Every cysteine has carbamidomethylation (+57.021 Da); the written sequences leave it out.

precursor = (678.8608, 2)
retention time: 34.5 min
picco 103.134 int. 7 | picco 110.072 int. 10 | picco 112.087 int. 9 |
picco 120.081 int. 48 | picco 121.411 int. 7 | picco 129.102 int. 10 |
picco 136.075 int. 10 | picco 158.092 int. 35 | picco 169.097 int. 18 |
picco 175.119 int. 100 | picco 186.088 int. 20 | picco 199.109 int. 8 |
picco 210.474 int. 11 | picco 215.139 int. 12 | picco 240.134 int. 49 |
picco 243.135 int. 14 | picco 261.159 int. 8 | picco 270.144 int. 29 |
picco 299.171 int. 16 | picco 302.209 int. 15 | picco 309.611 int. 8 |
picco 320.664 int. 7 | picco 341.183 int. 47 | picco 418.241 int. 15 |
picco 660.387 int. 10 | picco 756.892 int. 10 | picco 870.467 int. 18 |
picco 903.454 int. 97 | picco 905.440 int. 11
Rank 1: TPAALPTGSSALDR
Certainty: probable
Molecular formula: C57H97N17O21
Protein's organism: Phaeodactylum tricornutum
Order not shown by the fragments: T1-P2, P6-D13
Marked peaks: 175.119 y1 +R | 903.454 y9 | 199.109 b2 +TP | 270.144 b3 +A | 341.183 b4 +A | 158.092 y1-NH3 | 169.097 internal PA | 240.134 internal PAA | 112.087 R-NH3 immonium

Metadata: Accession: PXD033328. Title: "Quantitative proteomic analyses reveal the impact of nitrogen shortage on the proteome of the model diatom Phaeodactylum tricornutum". Sample species: Phaeodactylum tricornutum. Conditions of this sample: strain: Pt1 CCMP2561; material: cells; time: 7 days. Proteolysis: trypsin. How were the spectra acquired? On Q Exactive HF, using HCD.